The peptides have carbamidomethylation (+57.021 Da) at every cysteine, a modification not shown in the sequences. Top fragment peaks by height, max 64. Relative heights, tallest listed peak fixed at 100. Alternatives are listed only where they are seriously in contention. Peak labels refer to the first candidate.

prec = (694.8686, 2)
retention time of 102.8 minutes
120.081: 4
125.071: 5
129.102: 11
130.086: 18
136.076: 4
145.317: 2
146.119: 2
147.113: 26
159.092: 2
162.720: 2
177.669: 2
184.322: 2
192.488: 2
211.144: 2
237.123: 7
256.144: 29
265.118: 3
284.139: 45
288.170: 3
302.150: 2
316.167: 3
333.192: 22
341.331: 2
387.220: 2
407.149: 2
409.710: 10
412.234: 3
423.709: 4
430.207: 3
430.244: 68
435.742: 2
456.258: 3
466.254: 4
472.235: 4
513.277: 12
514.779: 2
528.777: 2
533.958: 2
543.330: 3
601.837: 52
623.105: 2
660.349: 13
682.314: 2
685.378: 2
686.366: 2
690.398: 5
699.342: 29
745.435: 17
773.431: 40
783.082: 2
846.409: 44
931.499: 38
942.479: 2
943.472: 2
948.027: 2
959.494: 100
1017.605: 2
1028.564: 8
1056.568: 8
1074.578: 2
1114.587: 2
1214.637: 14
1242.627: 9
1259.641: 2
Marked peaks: 147.113 is y_1; 333.192 is y_2; 430.244 is y_3; 543.330 is y_4; 690.398 is y_5; 601.837 is y_9^2+; 456.258 is b_4; 699.342 is b_6; 846.409 is b_7; 423.709 is b_7^2+; 959.494 is b_8; 528.777 is b_9^2+; 1242.627 is b_10; 129.102 is y_1-H2O; 130.086 is y_1-NH3; 316.167 is y_2-NH3; 412.234 is y_3-H2O; 682.314 is b_6-NH3; 931.499 is a_8; 1214.637 is a_10; 211.144 is int. LP; 256.144 is int. PW-CO; 284.139 is int. PW; 513.277 is int. DIRQ; 120.081 is imm F; 159.092 is imm W
Top hit: ADIRQDFLPWK
Assignment confidence: 99%
Calculated mass: 1387.7248 Da
Mass error: -1.6 ppm
Matched intensity: 76%
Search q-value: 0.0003
Protein's organism: Trichoplusia ni
Observed mass: 1387.723 Da
Stretches of unproven order: A1-D2, I3-R4, Q5-D6

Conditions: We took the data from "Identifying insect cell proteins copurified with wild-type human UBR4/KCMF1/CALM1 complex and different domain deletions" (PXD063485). Sample: Trichoplusia ni. Sample details: strain: High Five cells; material: purified recombinant human UBR4/KCMF1/CALM1 complex with copurified insect proteins; extract: HisTrap affinity and size-exclusion purification. Cleaved with trypsin. Acquired on Orbitrap Exploris 480 with HCD.